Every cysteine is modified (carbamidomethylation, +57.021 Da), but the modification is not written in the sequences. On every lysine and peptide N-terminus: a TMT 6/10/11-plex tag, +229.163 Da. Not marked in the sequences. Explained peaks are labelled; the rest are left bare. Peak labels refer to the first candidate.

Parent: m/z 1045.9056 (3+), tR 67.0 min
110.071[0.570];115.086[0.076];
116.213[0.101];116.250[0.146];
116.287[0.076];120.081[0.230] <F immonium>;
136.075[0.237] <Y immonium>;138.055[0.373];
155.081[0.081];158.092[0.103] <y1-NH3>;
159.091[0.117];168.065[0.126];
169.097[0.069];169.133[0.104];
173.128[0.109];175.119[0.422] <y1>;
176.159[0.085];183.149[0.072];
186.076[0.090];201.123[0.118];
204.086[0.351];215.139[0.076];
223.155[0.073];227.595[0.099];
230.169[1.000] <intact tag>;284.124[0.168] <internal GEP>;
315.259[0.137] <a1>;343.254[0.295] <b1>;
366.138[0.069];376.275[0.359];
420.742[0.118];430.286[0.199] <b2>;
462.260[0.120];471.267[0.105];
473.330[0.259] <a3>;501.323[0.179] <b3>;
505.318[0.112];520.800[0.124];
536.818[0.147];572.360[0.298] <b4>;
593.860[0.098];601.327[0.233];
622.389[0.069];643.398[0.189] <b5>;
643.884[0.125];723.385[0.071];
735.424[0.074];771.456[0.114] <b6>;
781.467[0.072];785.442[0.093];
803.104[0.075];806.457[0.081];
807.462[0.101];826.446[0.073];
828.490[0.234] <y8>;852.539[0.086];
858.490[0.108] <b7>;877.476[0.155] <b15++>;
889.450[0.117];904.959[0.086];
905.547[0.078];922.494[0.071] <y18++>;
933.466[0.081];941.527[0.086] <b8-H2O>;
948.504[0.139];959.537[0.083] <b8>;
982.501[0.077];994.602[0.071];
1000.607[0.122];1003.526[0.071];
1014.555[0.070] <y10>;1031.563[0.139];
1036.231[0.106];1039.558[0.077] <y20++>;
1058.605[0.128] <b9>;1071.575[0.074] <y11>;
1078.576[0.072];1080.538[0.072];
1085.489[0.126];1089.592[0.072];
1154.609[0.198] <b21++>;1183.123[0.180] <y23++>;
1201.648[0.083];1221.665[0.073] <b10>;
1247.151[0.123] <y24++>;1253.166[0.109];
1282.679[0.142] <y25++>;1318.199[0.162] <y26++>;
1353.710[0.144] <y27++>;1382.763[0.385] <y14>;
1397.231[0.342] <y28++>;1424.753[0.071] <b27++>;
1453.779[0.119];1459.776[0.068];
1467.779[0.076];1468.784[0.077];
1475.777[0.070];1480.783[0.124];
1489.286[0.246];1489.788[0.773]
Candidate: LSAAAQSTVYAFSARPLTGGEPVSLGSLR, very strong
Modified residues: only the fixed ones; Calculated monoisotopic mass: 3134.6927 Da; Explained intensity: 44%; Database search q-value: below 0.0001; Protein: Glutathione peroxidase 1 (Gpx1, P11352); Position in protein: 6-34; Observed mass: 3134.695 Da; Residues whose order the peaks leave open: F12-R15, P16-T18, G20-E21, P22-S27

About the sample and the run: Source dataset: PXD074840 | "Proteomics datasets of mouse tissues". Organism of origin: Mus musculus. Conditions of this sample: strain: C57BL/6N; sex: male and female mixed in TMT set. The protease used was trypsin. Instrument: Orbitrap Exploris 240, HCD.